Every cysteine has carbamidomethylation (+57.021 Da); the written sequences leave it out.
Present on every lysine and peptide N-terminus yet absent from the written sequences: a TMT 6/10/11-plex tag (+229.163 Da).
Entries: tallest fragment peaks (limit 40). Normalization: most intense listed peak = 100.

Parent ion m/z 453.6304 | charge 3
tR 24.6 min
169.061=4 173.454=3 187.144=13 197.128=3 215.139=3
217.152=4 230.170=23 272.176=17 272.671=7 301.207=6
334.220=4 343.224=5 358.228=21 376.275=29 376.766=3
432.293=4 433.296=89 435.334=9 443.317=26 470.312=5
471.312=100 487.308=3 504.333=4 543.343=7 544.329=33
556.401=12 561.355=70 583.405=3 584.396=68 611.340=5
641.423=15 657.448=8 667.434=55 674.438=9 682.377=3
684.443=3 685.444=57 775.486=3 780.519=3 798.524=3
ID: AGLITIQGK (prob. 0.99)
PTMs: only the fixed ones
Monoisotopic mass: 1357.8699 Da
Matched intensity: 88%
Protein's organism: Arabidopsis thaliana
Precursor neutral mass: 1357.869 Da
Interpreted peaks:
169.061=4(?) 173.454=3(?) 187.144=13(internal IT-CO) 197.128=3(internal IT-H2O) 215.139=3(internal IT)
217.152=4(y2++) 230.170=23(cleaved tag) 272.176=17(?) 272.671=7(y3-NH3++) 301.207=6(b1)
334.220=4(?) 343.224=5(?) 358.228=21(b2) 376.275=29(y1) 376.766=3(?)
432.293=4(?) 433.296=89(y2) 435.334=9(?) 443.317=26(a3) 470.312=5(?)
471.312=100(b3) 487.308=3(?) 504.333=4(?) 543.343=7(y3-H2O) 544.329=33(y3-NH3)
556.401=12(a4) 561.355=70(y3) 583.405=3(?) 584.396=68(b4) 611.340=5(?)
641.423=15(?) 657.448=8(a5) 667.434=55(b5-H2O) 674.438=9(y4) 682.377=3(?)
684.443=3(?) 685.444=57(b5) 775.486=3(y5) 780.519=3(b6-H2O) 798.524=3(b6)

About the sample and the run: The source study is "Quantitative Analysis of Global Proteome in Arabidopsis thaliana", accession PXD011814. Source species: Arabidopsis thaliana. Sample details: material: seedling. Peptides were produced with trypsin as the protease. Acquisition details: instrument Q Exactive, fragmentation HCD.